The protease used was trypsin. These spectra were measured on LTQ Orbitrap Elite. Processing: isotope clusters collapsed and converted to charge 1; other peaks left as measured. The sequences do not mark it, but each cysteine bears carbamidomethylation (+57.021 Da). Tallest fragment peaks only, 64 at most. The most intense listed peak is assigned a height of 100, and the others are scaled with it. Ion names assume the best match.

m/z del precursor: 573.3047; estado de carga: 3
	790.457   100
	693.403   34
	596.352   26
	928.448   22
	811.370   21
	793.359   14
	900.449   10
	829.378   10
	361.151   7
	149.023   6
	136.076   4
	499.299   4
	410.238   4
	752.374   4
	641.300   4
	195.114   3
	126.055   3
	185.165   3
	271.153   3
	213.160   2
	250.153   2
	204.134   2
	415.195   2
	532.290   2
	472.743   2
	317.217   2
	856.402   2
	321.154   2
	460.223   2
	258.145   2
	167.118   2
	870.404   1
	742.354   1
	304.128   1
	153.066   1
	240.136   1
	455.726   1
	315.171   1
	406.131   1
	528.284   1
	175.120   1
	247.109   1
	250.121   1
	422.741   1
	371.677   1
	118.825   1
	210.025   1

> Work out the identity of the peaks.
167.118 is PP-CO internal; 175.120 is y1; 195.114 is PP internal; 250.153 is y5++; 271.153 is b2; 321.154 is b6++; 371.677 is b7++; 415.195 is b8++; 455.726 is b9-H2O++; 499.299 is y5; 596.352 is y6; 641.300 is b6; 693.403 is y7; 742.354 is b7; 790.457 is y8; 811.370 is b8-H2O; 829.378 is b8; 900.449 is a9; 928.448 is b9

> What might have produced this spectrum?
NRPSGETSVPPPPAVGR [confident]

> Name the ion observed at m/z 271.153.
m/z 271.153: b2, the first 2 residues (NR), charge 1+.

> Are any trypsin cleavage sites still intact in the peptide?
Missed sites: 0.

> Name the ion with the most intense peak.
m/z 790.457 = y8; the last 8 residues (PPPPAVGR), charge 1+.